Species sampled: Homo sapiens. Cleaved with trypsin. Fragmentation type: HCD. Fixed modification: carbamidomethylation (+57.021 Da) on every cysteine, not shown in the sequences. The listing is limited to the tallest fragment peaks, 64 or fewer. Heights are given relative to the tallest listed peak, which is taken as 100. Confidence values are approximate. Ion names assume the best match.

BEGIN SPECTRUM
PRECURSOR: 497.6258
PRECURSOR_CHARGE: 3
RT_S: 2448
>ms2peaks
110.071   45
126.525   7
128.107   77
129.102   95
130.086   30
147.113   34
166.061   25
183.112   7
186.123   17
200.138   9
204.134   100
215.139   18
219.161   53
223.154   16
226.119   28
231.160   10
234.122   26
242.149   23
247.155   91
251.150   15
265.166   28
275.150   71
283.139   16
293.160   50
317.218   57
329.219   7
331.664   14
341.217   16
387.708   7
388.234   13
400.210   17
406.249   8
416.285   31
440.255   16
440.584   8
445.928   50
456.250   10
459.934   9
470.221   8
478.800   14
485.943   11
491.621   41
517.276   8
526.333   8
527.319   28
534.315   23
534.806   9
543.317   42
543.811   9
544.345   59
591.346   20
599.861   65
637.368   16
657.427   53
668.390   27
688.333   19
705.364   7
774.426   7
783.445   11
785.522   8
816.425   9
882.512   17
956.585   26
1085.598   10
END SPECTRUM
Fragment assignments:
| m/z | ion |
|---|---|
| 110.071 | imm. H |
| 128.107 | a1 |
| 129.102 | y1-H2O |
| 130.086 | y1-NH3 |
| 147.113 | y1 |
| 186.123 | y2-H2O |
| 204.134 | y2 |
| 223.154 | HL-CO internal |
| 242.149 | LQ internal |
| 251.150 | HL internal |
| 265.166 | a2 |
| 275.150 | b2-H2O |
| 293.160 | b2 |
| 317.218 | y3 |
| 329.219 | y6^2+ |
| 341.217 | LQV internal |
| 388.234 | b3-H2O |
| 406.249 | b3 |
| 416.285 | y4 |
| 445.928 | y12^3+ |
| 478.800 | y9^2+ |
| 491.621 | precursor-H2O^3+ |
| 517.276 | b4-H2O |
| 527.319 | y5-NH3 |
| 534.315 | y10-H2O^2+ |
| 534.806 | y10-NH3^2+ |
| 543.317 | y10^2+ |
| 544.345 | y5 |
| 591.346 | y11-NH3^2+ |
| 599.861 | y11^2+ |
| 657.427 | y6 |
| 668.390 | y12^2+ |
| 688.333 | b6-H2O |
| 785.522 | y7 |
| 816.425 | b7-H2O |
| 956.585 | y9 |
Best match: (ac)-LHLEGNKLQVLGK, probability 99%
Theoretical neutral mass: 1489.8617 Da | Precursor mass error: -4.1 ppm | Share of listed intensity explained: 72% | Bond coverage: 11 of 12 | Taxon: Homo sapiens